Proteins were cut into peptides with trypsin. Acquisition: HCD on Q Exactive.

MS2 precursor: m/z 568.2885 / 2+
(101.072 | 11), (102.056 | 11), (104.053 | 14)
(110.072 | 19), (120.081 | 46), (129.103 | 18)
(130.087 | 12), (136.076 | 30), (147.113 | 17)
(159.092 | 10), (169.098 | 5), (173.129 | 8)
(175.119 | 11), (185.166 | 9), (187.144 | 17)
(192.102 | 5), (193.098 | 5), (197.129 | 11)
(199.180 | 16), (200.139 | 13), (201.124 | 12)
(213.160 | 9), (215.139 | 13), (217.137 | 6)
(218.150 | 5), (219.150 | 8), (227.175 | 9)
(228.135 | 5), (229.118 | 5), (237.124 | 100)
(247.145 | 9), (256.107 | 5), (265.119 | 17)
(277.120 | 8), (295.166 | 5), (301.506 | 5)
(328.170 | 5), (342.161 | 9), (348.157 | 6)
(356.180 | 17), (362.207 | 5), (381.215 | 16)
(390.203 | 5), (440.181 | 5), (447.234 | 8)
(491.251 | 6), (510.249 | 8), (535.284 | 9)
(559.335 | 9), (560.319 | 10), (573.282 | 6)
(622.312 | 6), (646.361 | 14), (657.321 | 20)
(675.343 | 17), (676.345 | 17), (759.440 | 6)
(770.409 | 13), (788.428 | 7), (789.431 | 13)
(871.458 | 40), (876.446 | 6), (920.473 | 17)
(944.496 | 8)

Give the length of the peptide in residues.
Number of residues: 9.

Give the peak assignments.
102.06 is imm(E); 120.08 is imm(F); 129.10 is y1-H2O; 130.09 is y1-NH3; 136.08 is imm(Y); 147.11 is y1; 187.14 is TL-CO internal; 197.13 is TL-H2O internal; 200.14 is y2-H2O; 201.12 is y2-NH3; 215.14 is TL internal; 218.15 is y2; 237.12 is a2; 265.12 is b2; 277.12 is FE internal; 348.16 is b3-H2O; 362.21 is TLF internal; 381.22 is y3; 390.20 is LFE internal; 440.18 is FEY internal; 491.25 is TLFE internal; 657.32 is y5; 770.41 is y6; 871.46 is y7

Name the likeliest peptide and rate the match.
TYTLFEYAK 99%

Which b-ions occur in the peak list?
b2.